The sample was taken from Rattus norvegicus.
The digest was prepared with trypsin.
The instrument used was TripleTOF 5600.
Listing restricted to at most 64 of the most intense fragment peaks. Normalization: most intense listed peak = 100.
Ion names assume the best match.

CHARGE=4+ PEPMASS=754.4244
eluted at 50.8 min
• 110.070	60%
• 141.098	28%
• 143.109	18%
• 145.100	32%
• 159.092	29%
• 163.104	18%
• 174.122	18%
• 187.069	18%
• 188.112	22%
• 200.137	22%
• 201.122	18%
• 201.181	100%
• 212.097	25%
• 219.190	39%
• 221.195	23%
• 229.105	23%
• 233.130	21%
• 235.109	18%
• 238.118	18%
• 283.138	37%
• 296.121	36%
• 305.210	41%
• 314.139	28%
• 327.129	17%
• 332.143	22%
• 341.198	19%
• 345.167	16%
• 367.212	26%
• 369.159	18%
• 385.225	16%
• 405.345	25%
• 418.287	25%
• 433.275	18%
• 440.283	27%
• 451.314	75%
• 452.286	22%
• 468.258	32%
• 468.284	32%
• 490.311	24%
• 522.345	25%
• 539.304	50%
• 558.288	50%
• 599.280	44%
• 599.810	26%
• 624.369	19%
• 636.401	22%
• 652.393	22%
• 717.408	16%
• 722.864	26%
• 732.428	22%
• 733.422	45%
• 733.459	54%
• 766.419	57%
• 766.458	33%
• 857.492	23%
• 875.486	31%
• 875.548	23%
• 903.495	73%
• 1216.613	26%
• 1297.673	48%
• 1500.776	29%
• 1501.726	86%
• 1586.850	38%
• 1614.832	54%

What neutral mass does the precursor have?
3013.668 Da. Working: subtract the proton mass 1.00728 from the m/z, then multiply by 4.

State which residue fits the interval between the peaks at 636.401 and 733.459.
A difference of 97.058 is observed; it matches proline (P), residue mass 97.053.

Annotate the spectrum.
ion	m/z
y1	451.31
y2	522.35
y3	636.40
y4	733.46
b1	468.28
b2	539.30
b3	652.39
b5	903.50
b7++	558.29
b8	1216.61
b10++	722.86
b11	1501.73
b12	1614.83
b8-H2O++	599.81
b9-H2O	1297.67
a1	440.28
internal-PNA	283.14
internal-DPN	327.13
imm(H)	110.07
tag ion	305.21

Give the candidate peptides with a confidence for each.
1. (itraq8)-YALNHPDTVEGLVLINIDPNAK(itraq8) (almost certain)

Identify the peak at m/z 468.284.
You are looking at b1 at m/z 468.284, which corresponds to the first residue (Y), charge 1+.

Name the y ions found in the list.
y1, y2, y3 and y4.